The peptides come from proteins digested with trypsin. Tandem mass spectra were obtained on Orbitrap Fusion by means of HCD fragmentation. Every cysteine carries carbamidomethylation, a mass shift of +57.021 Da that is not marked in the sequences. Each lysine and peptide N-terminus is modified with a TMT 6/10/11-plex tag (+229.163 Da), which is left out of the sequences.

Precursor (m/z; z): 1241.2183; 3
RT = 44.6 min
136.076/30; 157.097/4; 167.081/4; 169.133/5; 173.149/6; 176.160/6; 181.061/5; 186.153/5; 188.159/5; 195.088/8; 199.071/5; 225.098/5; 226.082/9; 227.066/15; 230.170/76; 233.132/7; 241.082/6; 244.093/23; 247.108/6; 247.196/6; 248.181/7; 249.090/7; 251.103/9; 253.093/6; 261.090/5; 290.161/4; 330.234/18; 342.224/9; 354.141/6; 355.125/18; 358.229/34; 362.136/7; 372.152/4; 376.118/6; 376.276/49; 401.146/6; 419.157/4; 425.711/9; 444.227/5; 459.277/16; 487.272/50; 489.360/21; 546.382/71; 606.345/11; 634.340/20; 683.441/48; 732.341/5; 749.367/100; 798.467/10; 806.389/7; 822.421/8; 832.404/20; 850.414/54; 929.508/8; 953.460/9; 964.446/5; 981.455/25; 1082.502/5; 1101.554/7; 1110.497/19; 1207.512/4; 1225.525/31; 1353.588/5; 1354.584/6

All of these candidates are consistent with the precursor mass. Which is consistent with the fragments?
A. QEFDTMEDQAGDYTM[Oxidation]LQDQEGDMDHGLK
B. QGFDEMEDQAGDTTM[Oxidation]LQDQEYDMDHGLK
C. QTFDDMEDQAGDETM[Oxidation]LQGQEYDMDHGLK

Answer: A
b and y ion matches: 17 for A, 9 for B and 10 for C.

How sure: 99%
Ions assigned: 749.367 b(4), 230.170 intact tag, 546.382 y(3), 850.414 b(5), 487.272 b(2), 376.276 y(1), 683.441 y(4), 358.229 b(1), 1225.525 b(8), 136.076 Imm-Y, 981.455 b(6), 244.093 DQ internal, 489.360 y(2), 832.404 b(5)-H2O, 634.340 b(3), 1110.497 b(7), 330.234 a(1), 459.277 a(2), 606.345 a(3), 798.467 y(5), 953.460 a(6), 342.224 y(4)^2, 195.088 HG internal, 929.508 y(6), 822.421 a(5), 1101.554 y(8), 362.136 TME internal, 249.090 TM[Oxidation] internal, 376.118 MED internal, 253.093 DH internal, 1354.584 b(9)+i, 732.341 b(4)-NH3, 1082.502 a(7), 261.090 ME internal, 1353.588 b(9), 225.098 DH-CO internal, 372.152 QDQ internal, 1207.512 b(8)-H2O